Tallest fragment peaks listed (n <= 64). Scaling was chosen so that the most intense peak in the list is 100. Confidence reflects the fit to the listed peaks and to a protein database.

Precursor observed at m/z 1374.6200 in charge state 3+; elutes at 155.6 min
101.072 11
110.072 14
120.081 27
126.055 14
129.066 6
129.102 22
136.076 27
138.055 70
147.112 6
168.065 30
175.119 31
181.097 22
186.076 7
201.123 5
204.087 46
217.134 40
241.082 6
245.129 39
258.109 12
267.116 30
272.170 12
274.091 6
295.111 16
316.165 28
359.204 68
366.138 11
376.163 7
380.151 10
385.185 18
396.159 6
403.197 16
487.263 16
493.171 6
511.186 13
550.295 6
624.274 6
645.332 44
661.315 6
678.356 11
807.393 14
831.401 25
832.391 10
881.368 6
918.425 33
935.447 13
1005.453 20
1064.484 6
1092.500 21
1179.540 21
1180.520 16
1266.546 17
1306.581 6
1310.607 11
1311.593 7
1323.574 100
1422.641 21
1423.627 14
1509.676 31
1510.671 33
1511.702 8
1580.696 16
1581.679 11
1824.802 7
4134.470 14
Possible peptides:
1. [Carbamyl]-MYTDIQEPM[Oxidation]LNAAQEQFGGNPFASVGSSSSSGEGTQPSR (moderate, 70%)
2. [Carbamyl]-M[Oxidation]YTDIQEPMLNAAQEQFGGNPFASVGSSSSSGEGTQPSR (very low, 20%)
The doubt is over which residue is modified.
Protein match: Ubiquilin-2 (UBQLN2, Q9UHD9) | Neutral mass: 4120.838 Da
Matched peaks, assuming the first:
101.072 11 imm. Q
110.072 14 n/a
120.081 27 imm. F
126.055 14 n/a
129.066 6 n/a
129.102 22 n/a
136.076 27 imm. Y
138.055 70 n/a
147.112 6 n/a
168.065 30 n/a
175.119 31 y1
181.097 22 n/a
186.076 7 n/a
201.123 5 n/a
204.087 46 n/a
217.134 40 n/a
241.082 6 n/a
245.129 39 y2-NH3
258.109 12 QE internal
267.116 30 n/a
272.170 12 n/a
274.091 6 n/a
295.111 16 n/a
316.165 28 PFA internal
359.204 68 y3
366.138 11 n/a
376.163 7 FGGN internal
380.151 10 n/a
385.185 18 NAAQ internal
396.159 6 n/a
403.197 16 PFAS internal
487.263 16 y4
493.171 6 n/a
511.186 13 n/a
550.295 6 n/a
624.274 6 n/a
645.332 44 y6
661.315 6 n/a
678.356 11 n/a
807.393 14 n/a
831.401 25 y8
832.391 10 n/a
881.368 6 n/a
918.425 33 y9
935.447 13 n/a
1005.453 20 y10
1064.484 6 n/a
1092.500 21 y11
1179.540 21 n/a
1180.520 16 n/a
1266.546 17 y13
1306.581 6 n/a
1310.607 11 n/a
1311.593 7 n/a
1323.574 100 y14
1422.641 21 y15
1423.627 14 n/a
1509.676 31 y16
1510.671 33 y16 isotope
1511.702 8 n/a
1580.696 16 y17
1581.679 11 n/a
1824.802 7 n/a
4134.470 14 n/a

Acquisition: The specimen is from Homo sapiens. Experimental condition: strain: ZR-75-1; material: cultured breast cancer cells; health: breast carcinoma cell line; method: label-free LC-MS/MS, Q Exactive. Digestion was done with trypsin. Fragmentation mode: HCD.